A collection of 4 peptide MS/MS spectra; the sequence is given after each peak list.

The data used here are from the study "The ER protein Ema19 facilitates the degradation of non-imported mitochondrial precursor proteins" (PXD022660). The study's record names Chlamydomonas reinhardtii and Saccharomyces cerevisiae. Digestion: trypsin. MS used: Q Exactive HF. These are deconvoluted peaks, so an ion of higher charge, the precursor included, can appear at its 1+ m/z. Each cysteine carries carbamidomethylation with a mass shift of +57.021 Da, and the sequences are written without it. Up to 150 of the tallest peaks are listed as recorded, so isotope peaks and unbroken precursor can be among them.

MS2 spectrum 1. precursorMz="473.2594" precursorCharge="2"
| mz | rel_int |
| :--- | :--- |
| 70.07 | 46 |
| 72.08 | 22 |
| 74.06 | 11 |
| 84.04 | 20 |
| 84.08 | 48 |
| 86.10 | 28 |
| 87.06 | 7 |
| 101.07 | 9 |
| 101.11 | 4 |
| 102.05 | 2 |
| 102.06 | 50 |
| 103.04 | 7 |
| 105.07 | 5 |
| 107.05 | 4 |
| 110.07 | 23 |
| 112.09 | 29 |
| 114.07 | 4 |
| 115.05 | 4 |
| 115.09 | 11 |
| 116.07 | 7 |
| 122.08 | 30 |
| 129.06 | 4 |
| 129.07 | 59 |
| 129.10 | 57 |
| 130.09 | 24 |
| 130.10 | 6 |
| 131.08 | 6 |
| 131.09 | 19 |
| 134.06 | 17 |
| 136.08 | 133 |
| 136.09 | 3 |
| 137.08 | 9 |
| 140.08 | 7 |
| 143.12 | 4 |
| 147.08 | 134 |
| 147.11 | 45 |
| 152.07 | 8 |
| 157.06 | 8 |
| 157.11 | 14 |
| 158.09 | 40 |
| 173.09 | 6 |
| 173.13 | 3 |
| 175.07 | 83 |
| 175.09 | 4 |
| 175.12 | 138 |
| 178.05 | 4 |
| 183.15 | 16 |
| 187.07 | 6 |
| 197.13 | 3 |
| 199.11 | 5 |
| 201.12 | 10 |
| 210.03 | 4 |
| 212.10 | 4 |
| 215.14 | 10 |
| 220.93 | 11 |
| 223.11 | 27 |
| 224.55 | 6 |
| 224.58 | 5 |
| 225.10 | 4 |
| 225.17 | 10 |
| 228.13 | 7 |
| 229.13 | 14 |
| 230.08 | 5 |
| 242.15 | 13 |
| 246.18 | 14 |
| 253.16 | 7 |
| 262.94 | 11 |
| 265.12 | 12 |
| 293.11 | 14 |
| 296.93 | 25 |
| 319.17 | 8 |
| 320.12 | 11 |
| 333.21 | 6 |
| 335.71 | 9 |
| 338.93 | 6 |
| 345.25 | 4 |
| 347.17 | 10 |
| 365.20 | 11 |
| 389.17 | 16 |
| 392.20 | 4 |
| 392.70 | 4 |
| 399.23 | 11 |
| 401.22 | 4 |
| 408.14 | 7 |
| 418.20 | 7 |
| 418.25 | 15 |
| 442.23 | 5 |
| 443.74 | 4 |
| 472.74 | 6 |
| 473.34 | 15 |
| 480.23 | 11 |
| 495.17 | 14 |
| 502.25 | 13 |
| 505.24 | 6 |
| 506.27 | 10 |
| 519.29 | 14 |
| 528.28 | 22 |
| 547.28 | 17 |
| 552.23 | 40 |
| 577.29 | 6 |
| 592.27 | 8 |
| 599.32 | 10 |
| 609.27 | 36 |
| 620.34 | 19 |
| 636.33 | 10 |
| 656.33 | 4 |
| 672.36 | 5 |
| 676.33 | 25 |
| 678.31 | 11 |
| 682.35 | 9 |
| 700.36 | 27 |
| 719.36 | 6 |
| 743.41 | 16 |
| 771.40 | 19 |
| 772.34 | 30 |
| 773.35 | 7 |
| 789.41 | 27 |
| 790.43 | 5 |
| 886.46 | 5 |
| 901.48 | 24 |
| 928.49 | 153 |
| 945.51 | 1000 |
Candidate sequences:
- RLEEATAR (90%)
Calculated monoisotopic mass: 944.5039 Da
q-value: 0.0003
Species: Saccharomyces cerevisiae
Peak identities:
74.06 imm T
84.04 imm E-H2O
86.10 imm L/I
102.06 imm E
112.09 imm R-NH3
157.11 y1-H2O
158.09 y1-NH3
175.12 y1
229.13 y2-NH3
253.16 b2-NH3
399.23 b3
401.22 y4-NH3
418.25 y4
528.28 b4
547.28 y5
599.32 b5
676.33 y6
682.35 b6-H2O
700.36 b6
743.41 a7
771.40 b7
789.41 y7
945.51 p

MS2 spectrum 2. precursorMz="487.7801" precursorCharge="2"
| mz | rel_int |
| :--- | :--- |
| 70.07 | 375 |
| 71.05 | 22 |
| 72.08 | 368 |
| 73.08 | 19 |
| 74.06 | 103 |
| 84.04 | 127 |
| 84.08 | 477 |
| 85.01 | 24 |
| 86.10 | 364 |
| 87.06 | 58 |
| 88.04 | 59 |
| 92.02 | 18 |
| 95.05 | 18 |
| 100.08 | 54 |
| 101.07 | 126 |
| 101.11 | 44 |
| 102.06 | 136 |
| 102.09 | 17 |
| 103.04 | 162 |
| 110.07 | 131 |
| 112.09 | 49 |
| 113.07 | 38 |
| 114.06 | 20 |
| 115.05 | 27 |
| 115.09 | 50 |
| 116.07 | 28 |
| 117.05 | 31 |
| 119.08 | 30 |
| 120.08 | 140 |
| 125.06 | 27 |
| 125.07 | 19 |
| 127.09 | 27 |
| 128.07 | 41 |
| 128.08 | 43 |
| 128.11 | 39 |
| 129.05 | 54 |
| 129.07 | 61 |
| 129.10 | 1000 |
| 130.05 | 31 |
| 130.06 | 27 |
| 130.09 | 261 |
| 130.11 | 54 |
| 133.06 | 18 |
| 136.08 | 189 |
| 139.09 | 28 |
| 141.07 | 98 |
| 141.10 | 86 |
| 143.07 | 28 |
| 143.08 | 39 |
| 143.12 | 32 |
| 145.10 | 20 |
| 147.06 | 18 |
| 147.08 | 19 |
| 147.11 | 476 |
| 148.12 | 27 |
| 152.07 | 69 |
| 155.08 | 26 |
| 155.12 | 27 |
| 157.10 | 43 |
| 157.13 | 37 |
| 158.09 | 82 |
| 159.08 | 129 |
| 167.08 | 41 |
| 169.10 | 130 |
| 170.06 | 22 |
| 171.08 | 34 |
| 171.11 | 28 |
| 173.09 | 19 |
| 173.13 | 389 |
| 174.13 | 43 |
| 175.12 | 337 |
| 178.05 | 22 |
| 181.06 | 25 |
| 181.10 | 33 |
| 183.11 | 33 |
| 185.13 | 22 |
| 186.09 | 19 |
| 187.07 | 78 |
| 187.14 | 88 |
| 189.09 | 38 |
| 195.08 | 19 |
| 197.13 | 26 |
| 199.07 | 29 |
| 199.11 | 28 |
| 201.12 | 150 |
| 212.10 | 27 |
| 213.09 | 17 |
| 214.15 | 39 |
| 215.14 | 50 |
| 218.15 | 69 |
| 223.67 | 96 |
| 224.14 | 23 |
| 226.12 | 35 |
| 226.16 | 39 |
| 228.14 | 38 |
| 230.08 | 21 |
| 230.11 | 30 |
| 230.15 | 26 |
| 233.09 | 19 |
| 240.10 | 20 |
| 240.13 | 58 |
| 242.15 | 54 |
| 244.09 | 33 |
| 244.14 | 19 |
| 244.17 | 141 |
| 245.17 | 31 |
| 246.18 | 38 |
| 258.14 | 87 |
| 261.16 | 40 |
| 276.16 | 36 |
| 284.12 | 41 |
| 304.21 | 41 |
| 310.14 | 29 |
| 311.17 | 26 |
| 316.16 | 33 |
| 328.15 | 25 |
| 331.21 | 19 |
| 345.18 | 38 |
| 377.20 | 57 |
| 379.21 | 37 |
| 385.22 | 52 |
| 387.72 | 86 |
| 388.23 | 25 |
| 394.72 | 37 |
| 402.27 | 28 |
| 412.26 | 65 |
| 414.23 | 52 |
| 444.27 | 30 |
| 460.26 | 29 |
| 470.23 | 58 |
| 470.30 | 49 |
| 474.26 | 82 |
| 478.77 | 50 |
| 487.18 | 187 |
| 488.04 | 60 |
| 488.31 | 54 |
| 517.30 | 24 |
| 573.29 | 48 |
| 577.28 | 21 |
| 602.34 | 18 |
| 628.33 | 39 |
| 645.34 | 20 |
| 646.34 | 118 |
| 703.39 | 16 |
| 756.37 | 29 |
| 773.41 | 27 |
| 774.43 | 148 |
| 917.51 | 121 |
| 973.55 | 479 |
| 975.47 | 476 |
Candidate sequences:
- SLKEDIAAK (98%)
Calculated monoisotopic mass: 973.5444 Da
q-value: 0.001
Species: Saccharomyces cerevisiae
Peak identities:
84.04 imm E-H2O
84.08 imm K-NH3
86.10 imm L/I
88.04 imm D
101.11 imm K
102.06 imm E
129.10 y1-H2O
130.09 y1-NH3
147.11 y1
148.12 y1+i
173.13 a2
174.13 a2+i
183.11 b2-H2O
201.12 b2
218.15 y2
379.21 b7^2
387.72 y7^2
402.27 y4
444.27 y8^2
478.77 p-H2O^2
517.30 y5
573.29 b5
628.33 y6-H2O
646.34 y6
774.43 y7

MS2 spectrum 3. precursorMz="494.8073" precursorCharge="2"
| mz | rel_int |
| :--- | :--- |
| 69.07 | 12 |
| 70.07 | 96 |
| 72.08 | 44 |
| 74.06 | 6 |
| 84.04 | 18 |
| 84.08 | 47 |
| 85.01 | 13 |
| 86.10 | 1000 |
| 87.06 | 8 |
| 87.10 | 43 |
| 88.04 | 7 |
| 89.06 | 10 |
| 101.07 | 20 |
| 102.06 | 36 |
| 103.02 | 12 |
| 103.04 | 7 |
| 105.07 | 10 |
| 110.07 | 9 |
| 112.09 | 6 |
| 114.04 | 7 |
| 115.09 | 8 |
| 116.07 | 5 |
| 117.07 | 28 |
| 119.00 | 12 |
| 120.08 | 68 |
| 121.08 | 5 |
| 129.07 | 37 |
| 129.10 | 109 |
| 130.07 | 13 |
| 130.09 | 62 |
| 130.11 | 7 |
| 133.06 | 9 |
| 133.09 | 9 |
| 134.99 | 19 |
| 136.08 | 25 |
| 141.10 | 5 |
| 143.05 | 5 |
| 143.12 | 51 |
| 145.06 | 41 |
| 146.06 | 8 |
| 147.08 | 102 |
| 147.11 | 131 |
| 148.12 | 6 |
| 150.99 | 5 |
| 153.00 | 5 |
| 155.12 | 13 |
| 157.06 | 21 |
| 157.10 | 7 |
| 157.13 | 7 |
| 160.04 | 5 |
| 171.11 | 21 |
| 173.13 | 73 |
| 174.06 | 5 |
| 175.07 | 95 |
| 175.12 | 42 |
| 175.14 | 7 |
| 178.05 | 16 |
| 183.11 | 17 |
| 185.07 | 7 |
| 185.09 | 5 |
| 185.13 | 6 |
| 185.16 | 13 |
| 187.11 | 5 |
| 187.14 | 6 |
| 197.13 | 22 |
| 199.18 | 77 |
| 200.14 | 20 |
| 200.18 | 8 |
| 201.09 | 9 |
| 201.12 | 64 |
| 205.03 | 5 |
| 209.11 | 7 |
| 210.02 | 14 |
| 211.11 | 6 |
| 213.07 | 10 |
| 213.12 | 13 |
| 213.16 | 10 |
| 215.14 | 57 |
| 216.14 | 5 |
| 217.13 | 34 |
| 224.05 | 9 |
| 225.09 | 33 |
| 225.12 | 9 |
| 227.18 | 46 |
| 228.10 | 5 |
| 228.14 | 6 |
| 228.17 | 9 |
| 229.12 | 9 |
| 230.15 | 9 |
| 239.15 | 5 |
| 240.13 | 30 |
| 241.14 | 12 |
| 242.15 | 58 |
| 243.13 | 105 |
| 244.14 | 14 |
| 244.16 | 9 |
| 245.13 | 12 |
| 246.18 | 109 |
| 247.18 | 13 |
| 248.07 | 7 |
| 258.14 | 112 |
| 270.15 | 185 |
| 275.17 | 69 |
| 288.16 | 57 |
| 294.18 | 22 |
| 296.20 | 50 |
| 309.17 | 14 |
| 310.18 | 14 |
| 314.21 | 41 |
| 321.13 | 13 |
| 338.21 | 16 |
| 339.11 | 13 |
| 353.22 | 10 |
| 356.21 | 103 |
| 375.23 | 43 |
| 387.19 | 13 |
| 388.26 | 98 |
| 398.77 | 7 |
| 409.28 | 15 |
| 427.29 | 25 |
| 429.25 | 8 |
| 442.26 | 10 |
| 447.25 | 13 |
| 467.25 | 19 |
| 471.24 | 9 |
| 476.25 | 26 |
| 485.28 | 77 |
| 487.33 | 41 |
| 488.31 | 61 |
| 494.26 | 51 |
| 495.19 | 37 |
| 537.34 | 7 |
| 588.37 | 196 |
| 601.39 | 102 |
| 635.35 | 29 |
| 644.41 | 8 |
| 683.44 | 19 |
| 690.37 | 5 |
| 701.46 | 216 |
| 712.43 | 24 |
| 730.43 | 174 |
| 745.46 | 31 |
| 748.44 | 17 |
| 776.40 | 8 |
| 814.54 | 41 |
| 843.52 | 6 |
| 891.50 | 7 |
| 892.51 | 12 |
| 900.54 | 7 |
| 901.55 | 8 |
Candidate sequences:
- SSILTVLQK (99%)
Calculated monoisotopic mass: 987.5964 Da
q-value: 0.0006
Species: Saccharomyces cerevisiae
Peak identities:
72.08 imm V
74.06 imm T
84.04 imm Q-NH3
84.08 imm K-NH3
86.10 imm L/I
87.10 imm L/I+i
101.07 imm Q
129.10 y1-H2O
130.09 y1-NH3
130.11 y1-H2O+i
147.08 a2
147.11 y1
148.12 y1+i
157.06 b2-H2O
173.13 int SI-CO
175.07 b2
183.11 int SI-H2O
185.16 int VL-CO
187.14 int LT-CO
197.13 int LT-H2O
199.18 int IL-CO
200.18 int IL-CO+i
201.12 int SI
213.16 int VL
215.14 int LT
216.14 int LT+i
227.18 int IL
242.15 int LQ
244.16 y4^2
258.14 y2-NH3
270.15 b3-H2O
275.17 y2
288.16 b3
296.20 int SIL-H2O
314.21 int SIL
388.26 y3
398.77 y7-H2O^2
427.29 int ILTV
487.33 y4
588.37 y5
701.46 y6
814.54 y7

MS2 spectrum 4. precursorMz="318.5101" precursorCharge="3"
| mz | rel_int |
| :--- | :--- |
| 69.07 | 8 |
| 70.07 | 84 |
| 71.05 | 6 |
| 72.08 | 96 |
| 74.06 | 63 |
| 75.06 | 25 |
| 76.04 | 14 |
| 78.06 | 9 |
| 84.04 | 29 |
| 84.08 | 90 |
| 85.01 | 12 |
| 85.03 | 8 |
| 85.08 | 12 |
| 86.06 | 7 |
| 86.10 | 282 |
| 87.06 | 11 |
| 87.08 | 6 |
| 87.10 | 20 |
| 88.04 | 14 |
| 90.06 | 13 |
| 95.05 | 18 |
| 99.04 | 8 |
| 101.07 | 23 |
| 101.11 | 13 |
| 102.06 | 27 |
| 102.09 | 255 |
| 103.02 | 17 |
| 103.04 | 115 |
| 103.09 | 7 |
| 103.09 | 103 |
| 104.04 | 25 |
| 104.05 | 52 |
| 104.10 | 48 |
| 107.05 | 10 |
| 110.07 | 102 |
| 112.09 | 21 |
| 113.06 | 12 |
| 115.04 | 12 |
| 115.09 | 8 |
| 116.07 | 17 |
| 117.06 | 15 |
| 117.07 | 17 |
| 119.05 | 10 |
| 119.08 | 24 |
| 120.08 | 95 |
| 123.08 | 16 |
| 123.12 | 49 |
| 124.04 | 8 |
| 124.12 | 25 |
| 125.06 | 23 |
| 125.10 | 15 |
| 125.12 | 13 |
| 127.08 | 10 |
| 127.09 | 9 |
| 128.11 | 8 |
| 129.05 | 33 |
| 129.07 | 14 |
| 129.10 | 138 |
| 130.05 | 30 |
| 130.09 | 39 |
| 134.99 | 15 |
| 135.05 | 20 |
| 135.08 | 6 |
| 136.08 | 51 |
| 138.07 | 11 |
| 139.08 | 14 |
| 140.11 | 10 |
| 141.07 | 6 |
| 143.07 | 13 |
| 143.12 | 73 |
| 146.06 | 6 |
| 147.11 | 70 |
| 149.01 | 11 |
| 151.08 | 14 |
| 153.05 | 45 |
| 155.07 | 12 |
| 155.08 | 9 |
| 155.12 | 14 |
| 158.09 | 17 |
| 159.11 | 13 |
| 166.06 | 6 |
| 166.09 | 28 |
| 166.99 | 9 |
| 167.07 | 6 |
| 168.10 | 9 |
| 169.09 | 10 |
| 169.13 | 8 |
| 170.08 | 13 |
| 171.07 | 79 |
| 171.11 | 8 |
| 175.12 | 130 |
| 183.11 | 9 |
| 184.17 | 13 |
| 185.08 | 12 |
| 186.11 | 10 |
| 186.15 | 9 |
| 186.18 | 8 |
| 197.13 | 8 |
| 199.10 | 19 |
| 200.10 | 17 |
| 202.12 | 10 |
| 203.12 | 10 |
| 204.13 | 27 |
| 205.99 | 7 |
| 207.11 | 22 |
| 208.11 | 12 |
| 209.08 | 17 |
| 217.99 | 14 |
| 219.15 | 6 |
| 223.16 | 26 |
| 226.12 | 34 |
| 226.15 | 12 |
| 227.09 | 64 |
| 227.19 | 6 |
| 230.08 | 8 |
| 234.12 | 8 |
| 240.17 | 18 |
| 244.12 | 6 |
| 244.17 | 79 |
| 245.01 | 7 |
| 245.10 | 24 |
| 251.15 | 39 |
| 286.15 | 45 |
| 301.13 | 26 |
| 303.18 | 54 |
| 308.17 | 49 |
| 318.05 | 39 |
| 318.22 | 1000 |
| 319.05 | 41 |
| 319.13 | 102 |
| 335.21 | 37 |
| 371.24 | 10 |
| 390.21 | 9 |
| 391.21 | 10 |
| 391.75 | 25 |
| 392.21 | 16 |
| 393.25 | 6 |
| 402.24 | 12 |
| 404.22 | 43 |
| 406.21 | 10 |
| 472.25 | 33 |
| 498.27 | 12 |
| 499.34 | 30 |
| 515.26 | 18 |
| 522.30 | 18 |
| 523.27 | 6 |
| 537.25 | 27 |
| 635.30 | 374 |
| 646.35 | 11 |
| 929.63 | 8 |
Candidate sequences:
- GIHLETQR (99%)
Calculated monoisotopic mass: 952.5090 Da
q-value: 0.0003
Species: Saccharomyces cerevisiae
Peak identities:
74.06 imm T
84.04 imm E-H2O
86.10 imm L/I
87.10 imm L/I+i
101.07 imm Q
102.06 imm E
110.07 imm H
112.09 imm R-NH3
143.12 a2
158.09 y1-NH3
171.11 b2
175.12 y1
286.15 y2-NH3
303.18 y2
308.17 b3
390.21 b7^2
392.21 y6^2
404.22 y3
515.26 y4-H2O
646.35 y5